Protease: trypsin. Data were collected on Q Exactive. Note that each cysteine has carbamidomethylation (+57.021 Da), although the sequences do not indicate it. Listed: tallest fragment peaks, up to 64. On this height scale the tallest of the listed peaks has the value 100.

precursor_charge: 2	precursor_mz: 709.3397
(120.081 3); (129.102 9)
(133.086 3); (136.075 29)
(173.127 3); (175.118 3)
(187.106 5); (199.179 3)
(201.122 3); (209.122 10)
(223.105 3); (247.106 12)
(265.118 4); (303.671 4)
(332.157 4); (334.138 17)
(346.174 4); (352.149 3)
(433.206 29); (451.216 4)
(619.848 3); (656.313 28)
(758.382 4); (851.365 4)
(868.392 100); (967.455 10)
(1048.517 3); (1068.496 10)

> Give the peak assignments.
175.118 = y1 | 656.313 = y5 | 868.392 = y7 | 967.455 = y8 | 1068.496 = y9 | 187.106 = b2 | 451.216 = b4 | 851.365 = y7-NH3 | 332.157 = b3-H2O | 433.206 = b4-H2O | 173.127 = int TV-CO | 201.122 = int TV | 247.106 = int YT-H2O | 265.118 = int YT | 334.138 = int SYT-H2O | 352.149 = int SYT | 120.081 = imm. F | 136.075 = imm. Y

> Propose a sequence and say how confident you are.
VSYTVPDYFNGR 0.99